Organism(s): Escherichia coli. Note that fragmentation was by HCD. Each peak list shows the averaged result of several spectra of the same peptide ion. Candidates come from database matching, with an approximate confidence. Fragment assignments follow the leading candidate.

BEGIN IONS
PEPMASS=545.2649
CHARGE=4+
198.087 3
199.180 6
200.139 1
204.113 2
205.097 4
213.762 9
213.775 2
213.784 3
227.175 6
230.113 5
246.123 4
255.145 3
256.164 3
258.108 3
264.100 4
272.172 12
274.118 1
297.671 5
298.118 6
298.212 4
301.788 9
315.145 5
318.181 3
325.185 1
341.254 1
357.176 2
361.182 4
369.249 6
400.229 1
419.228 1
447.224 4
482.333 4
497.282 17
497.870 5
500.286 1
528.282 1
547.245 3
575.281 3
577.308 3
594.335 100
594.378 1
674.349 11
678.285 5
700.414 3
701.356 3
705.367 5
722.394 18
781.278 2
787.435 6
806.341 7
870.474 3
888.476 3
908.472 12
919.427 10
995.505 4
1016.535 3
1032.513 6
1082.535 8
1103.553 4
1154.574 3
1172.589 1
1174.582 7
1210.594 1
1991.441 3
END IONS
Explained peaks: y2 +PR (272.17), y3 +Q (400.23), y4 +P (497.28), y5 +P (594.34), y5++ (297.67), y6 +Q (722.39), y7 +W (908.47), y8 +S (995.51), y9 +S (1082.54), y10 +Q (1210.59), b2 +FG (205.10), b3 +L (318.18), b4 +E (447.22), b5 +Q (575.28), b6 +V (674.35), b7 +L (787.44), y2-NH3 (255.15), y5-NH3 (577.31), y6-NH3 (705.37), b8-H3PO4 (870.47), b11-H3PO4 (1172.59), a4 (419.23), internal-EQ-CO (230.11), internal-SW-CO (246.12), internal-EQ (258.11), internal-SW (274.12), internal-WQ (315.15), internal-EQV (357.18)
Top hit: FGLEQVLT(+79.97)QSSWQPPQPR [uncertain, 50%]; FGLEQVLTQS(+79.97)SWQPPQPR [uncertain, 40%]; FGLEQVLTQSS(+79.97)WQPPQPR [outside chance, 5%]
Localization is not certain.